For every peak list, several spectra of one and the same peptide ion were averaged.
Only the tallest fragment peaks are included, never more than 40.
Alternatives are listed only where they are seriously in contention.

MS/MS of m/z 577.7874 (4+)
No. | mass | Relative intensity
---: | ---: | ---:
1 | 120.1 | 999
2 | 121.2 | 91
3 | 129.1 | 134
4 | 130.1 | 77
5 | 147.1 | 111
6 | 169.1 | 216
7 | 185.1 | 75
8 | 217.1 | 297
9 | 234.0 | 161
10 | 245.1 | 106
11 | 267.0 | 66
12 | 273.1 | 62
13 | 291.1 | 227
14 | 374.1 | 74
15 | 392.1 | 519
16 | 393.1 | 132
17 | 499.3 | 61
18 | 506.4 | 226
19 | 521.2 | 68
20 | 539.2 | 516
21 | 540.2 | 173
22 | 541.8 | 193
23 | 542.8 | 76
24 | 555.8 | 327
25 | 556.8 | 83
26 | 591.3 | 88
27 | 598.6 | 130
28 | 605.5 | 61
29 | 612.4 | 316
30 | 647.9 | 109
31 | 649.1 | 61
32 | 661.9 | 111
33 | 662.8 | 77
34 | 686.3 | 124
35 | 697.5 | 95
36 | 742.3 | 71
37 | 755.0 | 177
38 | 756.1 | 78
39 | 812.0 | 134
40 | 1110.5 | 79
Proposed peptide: LMENEKHEVIVADNFFTGSK (99%)
Calculated monoisotopic mass: 2307.1205 Da; Intensity explained: 78%; Residues the ladder does not order: L1-M2, E3-E8
Ion assignments: 120.1 is imm(F); 129.1 is y1-H2O; 147.1 is y1; 217.1 is a2 or y2-NH3; 234.0 is y2; 245.1 is b2; 273.1 is y3-H2O; 291.1 is y3; 392.1 is y4; 393.1 is y4 iso1; 506.4 is b8++; 521.2 is y5-H2O; 539.2 is y5; 540.2 is y5 iso1; 541.8 is b14+++; 555.8 is b9++; 612.4 is b10++; 661.9 is b11++; 686.3 is y6; 697.5 is b12++; 755.0 is b13++; 812.0 is b14++; 1110.5 is b9

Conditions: Organism of origin: Zea mays. Tandem mass spectra were obtained by HCD. The fragment scans are low resolution (about ±0.5 m/z).